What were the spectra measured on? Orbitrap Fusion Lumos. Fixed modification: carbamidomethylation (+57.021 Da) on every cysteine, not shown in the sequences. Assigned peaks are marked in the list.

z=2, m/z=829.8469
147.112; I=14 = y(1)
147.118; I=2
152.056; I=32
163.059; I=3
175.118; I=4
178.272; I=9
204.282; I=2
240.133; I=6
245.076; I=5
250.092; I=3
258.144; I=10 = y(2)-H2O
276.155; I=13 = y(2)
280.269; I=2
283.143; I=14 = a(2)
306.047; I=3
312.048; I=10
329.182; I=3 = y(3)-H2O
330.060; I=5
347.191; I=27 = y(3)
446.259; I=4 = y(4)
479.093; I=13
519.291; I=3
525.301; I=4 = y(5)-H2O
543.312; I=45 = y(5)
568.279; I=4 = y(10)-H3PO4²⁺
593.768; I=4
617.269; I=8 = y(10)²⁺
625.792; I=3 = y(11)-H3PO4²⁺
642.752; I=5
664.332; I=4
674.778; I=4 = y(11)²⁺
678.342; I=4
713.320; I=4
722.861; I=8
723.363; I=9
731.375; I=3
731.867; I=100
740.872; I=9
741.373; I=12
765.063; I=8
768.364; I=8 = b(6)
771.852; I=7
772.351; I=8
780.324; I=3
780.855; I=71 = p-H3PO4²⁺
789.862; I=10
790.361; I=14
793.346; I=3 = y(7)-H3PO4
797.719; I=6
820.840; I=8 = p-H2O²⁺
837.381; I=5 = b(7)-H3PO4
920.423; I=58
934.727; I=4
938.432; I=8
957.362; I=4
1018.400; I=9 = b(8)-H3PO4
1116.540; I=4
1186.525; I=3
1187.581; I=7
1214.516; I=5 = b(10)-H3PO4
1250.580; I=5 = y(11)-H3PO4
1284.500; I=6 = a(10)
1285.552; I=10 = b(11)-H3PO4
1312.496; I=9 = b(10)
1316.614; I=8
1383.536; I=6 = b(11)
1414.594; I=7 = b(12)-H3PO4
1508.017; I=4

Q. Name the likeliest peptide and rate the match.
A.
- YFDSVRS(ph)T(ph)PVAEK - fairly high
- YFDS(ph)VRST(ph)PVAEK - very low

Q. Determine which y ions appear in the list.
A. y1, y2, y3, y4, y5, y10 and y11.